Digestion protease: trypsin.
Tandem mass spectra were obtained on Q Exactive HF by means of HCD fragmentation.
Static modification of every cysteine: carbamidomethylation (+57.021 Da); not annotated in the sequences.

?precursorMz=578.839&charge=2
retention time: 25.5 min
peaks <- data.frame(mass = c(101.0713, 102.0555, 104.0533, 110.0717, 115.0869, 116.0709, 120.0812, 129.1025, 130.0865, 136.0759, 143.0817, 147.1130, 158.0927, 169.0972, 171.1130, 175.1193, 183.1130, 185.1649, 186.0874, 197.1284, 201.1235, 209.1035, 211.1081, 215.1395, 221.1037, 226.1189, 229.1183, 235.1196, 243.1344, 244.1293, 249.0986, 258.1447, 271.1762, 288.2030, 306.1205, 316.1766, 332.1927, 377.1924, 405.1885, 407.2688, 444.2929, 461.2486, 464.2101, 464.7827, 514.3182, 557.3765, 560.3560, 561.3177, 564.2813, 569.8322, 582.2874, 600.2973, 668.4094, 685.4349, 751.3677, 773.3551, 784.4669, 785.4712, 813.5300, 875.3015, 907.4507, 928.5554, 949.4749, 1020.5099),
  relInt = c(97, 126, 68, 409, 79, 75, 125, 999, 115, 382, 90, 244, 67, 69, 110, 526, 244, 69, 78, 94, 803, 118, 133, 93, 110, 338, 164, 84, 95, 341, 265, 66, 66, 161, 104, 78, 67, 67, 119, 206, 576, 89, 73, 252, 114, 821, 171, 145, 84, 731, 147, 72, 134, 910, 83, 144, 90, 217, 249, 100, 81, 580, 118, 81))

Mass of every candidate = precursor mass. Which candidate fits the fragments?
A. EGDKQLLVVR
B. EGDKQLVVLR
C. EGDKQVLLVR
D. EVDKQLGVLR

Answer: D, EVDKQLGVLR. Matched b and y ion counts: 2 for A, 3 for B, 2 for C and 12 for D.

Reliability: confident, 99%
Fragment assignments: 101.0713 -> immonium Q | 102.0555 -> a1+ | 158.0927 -> y1-NH3+ | 171.1130 -> internal-LG | 175.1193 -> y1+ | 201.1235 -> a2+ | 211.1081 -> b2-H2O+ | 229.1183 -> b2+ | 244.1293 -> internal-DK | 271.1762 -> y2-NH3+ | 288.2030 -> y2+ | 377.1924 -> b7-NH3++ | 407.2688 -> y7++ | 444.2929 -> y4+ | 464.7827 -> y8++ | 514.3182 -> y9++ | 557.3765 -> y5+ | 569.8322 -> parent-H2O++ | 582.2874 -> b5-H2O+ | 600.2973 -> b5+ | 668.4094 -> y6-NH3+ | 685.4349 -> y6+ | 813.5300 -> y7+ | 928.5554 -> y8+